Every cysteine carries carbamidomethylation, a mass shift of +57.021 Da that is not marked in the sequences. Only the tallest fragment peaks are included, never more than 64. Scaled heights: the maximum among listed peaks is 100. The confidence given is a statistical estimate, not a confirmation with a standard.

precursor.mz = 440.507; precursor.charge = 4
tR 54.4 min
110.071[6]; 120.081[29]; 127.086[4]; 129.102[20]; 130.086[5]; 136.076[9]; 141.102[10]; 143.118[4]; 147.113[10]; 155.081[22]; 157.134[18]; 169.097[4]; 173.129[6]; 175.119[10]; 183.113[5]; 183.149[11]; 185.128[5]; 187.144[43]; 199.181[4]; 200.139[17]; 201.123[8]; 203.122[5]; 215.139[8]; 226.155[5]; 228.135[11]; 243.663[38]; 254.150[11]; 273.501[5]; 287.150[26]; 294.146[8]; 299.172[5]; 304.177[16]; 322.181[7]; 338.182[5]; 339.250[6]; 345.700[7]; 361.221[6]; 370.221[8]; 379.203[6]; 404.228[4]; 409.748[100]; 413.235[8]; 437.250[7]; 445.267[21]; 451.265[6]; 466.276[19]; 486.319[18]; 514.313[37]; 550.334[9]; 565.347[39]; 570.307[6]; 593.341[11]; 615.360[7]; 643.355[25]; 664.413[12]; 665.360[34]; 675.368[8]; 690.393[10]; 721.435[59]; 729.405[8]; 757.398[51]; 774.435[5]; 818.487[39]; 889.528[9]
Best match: FRPIENIAPGVVYRK - 0.99
Modified residues: none; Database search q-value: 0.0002; Measured neutral mass: 1757.999 Da
Ions assigned: 147.113 y1 | 466.276 y3 | 565.347 y4 | 664.413 y5 | 721.435 y6 | 361.221 y6++ | 818.487 y7 | 409.748 y7++ | 273.501 y7+++ | 889.528 y8 | 445.267 y8++ | 304.177 b2 | 514.313 b4 | 643.355 b5 | 322.181 b5++ | 757.398 b6 | 379.203 b6++ | 129.102 y1-H2O | 130.086 y1-NH3 | 287.150 b2-NH3 | 486.319 a4 | 615.360 a5 | 729.405 a6 | 127.086 internal PG-CO | 141.102 internal AP-CO | 155.081 internal PG | 157.134 internal IA-CO | 169.097 internal AP | 185.128 internal IA | 200.139 internal NI-CO | 228.135 internal NI | 254.150 internal PGV | 299.172 internal NIA | 120.081 imm. F | 136.076 imm. Y

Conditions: Enzyme: trypsin. Peptides were fragmented with HCD and the spectra were recorded on Orbitrap Exploris 480.